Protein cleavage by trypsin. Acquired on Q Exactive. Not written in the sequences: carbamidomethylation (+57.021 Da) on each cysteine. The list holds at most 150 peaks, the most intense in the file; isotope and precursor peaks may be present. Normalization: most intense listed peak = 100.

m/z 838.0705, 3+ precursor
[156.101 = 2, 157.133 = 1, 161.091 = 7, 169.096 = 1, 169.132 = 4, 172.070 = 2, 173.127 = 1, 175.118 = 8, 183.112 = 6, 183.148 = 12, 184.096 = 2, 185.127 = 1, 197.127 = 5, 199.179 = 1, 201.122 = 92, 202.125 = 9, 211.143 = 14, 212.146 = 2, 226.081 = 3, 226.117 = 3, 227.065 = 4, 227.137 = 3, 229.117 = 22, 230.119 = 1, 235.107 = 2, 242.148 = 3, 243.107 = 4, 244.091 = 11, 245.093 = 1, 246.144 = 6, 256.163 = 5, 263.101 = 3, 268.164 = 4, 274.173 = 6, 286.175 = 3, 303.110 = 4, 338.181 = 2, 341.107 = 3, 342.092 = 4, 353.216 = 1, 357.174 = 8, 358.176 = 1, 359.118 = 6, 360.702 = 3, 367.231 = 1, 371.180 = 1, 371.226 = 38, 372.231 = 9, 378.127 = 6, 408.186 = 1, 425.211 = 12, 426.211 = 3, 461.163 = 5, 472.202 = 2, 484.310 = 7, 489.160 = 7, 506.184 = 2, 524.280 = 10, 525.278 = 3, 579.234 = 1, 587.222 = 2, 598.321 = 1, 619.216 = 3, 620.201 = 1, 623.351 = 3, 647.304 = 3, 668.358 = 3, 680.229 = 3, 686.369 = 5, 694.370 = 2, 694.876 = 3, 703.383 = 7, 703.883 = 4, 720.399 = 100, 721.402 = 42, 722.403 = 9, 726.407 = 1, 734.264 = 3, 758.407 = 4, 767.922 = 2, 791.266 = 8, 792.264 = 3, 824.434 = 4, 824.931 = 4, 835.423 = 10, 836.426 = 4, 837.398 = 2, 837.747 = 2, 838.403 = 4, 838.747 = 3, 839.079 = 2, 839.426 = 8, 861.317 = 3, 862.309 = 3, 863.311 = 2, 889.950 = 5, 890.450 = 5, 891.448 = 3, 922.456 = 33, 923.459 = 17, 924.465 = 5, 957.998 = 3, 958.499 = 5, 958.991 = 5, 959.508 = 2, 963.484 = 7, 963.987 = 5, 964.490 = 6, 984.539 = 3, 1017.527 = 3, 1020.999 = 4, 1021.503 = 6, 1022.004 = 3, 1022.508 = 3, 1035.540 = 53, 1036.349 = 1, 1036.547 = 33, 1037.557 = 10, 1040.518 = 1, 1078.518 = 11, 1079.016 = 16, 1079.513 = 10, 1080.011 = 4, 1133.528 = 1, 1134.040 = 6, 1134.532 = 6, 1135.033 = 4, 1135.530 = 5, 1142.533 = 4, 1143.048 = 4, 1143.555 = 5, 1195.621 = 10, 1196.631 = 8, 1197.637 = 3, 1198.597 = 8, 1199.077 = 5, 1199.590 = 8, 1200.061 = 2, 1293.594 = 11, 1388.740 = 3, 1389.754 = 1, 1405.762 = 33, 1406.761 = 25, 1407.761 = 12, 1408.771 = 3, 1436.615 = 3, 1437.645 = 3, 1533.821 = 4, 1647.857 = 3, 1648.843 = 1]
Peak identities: 175.118: y1; 338.181: y2; 425.211: y3; 524.280: y4; 623.351: y5; 720.399: y6; 360.702: y6++; 835.423: y7; 922.456: y8; 1035.540: y9; 963.484: y17++; 1020.999: y18++; 1078.518: y19++; 1142.533: y20++; 1199.077: y21++; 229.117: b2; 357.174: b3; 472.202: b4; 587.222: b5; 408.186: y3-NH3; 703.383: y6-NH3; 1017.527: y9-H2O; 1133.528: y20-H2O++; 1134.040: y20-NH3++; 201.122: a2; 169.096: internal-AP; 169.132: internal-PV-CO; 172.070: internal-NG; 183.148: internal-PL-CO; 197.127: internal-PV; 211.143: internal-PL; 226.117: internal-GAP; 242.148: internal-LQ; 243.107: internal-NGA; 244.091: internal-QD; 268.164: internal-VVS-H2O; 286.175: internal-VVS; 359.118: internal-QDD; 202.125: a2 isotope; 212.146: internal-PL isotope; 230.119: b2 isotope; 245.093: internal-QD isotope; 358.176: b3 isotope; 426.211: y3 isotope; 721.402: y6 isotope; 722.403: y6 2nd isotope; 836.426: y7 isotope; 923.459: y8 isotope; 924.465: y8 2nd isotope; 963.987: y17++ isotope; 964.490: y17++ 2nd isotope; 1021.503: y18++ isotope; 1022.004: y18++ 2nd isotope; 1022.508: y18++ 3rd isotope; 1036.547: y9 isotope; 1037.557: y9 2nd isotope; 1079.016: y19++ isotope; 1079.513: y19++ 2nd isotope; 1080.011: y19++ 3rd isotope; 1134.532: y20-NH3++ isotope; 1135.033: y20-NH3++ 2nd isotope; 1135.530: y20-NH3++ 3rd isotope
Proposed sequence: DLQDDYM[+15.9949]NGAPLKISDPVVSYR, probability 99%
PTMs: oxidation on M7
Calculated monoisotopic mass: 2511.1952 Da
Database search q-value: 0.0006
Order taken from the database: Y6-K13